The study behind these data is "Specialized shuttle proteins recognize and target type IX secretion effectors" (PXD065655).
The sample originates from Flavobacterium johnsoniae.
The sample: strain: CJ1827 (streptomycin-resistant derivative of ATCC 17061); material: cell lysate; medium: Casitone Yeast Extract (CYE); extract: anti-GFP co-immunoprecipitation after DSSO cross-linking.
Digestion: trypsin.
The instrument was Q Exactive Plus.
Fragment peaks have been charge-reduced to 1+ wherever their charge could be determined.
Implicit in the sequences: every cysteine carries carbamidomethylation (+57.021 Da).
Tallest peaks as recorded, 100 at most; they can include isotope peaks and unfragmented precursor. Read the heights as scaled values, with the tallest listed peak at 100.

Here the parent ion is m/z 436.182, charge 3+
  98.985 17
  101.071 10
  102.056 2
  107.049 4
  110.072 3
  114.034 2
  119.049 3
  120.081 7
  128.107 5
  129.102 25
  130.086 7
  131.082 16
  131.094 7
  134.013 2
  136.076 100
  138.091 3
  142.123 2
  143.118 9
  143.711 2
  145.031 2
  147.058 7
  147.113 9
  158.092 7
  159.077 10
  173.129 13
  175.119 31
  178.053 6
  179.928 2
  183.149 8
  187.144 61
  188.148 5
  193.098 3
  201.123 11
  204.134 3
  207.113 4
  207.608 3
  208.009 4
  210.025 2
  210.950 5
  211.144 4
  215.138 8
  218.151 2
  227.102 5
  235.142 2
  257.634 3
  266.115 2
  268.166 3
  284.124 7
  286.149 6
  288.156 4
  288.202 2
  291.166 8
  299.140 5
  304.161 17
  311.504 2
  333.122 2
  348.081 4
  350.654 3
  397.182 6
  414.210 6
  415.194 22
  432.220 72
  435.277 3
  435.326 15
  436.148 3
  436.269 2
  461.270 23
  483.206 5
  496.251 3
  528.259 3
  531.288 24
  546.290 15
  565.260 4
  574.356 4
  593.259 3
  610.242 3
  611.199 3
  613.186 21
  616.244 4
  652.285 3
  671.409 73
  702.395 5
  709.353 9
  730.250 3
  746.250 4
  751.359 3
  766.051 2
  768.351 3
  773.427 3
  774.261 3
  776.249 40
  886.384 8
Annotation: 175.119 y1; 304.161 y2; 432.220 y3; 531.288 y4; 159.077 b2; 613.186 b6; 776.249 b7; 158.092 y1-NH3; 286.149 y2-H2O; 414.210 y3-H2O; 415.194 y3-NH3; 207.608 y3-H2O++; 257.634 y4-NH3++; 131.082 a2; 101.071 imm. Q; 102.056 imm. E; 136.076 imm. Y
Candidate peptides:
- SAM(+15.99)PEGYVQER with an aluminium ion in place of three protons (+23.958 Da); the site is not settled	fairly confident
Protein: Green fluorescent protein (GFP, P42212)
Protein positions: 86-96
Organism: Aequorea victoria